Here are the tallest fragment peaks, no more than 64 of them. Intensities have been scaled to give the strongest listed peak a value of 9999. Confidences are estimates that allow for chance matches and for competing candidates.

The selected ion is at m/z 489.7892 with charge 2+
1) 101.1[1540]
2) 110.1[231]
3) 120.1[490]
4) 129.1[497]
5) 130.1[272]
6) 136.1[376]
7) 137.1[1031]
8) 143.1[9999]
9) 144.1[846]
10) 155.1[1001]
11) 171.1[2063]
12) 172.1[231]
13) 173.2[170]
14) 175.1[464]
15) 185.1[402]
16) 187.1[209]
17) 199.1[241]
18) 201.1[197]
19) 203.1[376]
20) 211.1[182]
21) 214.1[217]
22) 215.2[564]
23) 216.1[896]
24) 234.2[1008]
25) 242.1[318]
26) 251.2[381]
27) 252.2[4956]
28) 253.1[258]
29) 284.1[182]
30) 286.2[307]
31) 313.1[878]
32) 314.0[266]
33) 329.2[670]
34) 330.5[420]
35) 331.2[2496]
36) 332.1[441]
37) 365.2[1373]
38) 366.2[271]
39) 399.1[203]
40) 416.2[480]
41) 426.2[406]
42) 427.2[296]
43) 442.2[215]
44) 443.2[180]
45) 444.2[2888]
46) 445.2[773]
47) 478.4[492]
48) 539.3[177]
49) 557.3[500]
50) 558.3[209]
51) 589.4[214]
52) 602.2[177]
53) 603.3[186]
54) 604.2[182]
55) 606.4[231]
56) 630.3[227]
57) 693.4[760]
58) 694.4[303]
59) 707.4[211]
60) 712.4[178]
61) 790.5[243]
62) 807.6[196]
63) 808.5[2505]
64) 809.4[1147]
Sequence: AVDSQILPK[+8.0142]
How sure: high, 99%
Mods: a heavy SILAC label on K9 | Molecular formula: C37[13C]6H75N9[15N]2O14 | Calculated monoisotopic mass: 977.5637 Da | Mass error: +0.2 ppm | Intensity explained: 55% | Cleavages seen: 7 of 8
Interpreted peaks: 155.1 -> y(1) +K[+8.0142]; 252.2 -> y(2) +P; 365.2 -> y(3) +L; 478.4 -> y(4) +I; 606.4 -> y(5) +Q; 693.4 -> y(6) +S; 808.5 -> y(7) +D; 171.1 -> b(2) +AV; 286.2 -> b(3) +D; 137.1 -> y(1)-H2O; 234.2 -> y(2)-H2O; 589.4 -> y(5)-NH3; 790.5 -> y(7)-H2O; 143.1 -> a(2); 366.2 -> y(3) isotope; 694.4 -> y(6) isotope; 809.4 -> y(7) isotope

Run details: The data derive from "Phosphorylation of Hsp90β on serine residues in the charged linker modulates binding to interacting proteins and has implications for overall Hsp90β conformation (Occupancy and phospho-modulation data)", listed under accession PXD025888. The sample under study is from Homo sapiens. The mass spectrometer was Orbitrap Fusion. Fragment tolerance: 0.5 m/z.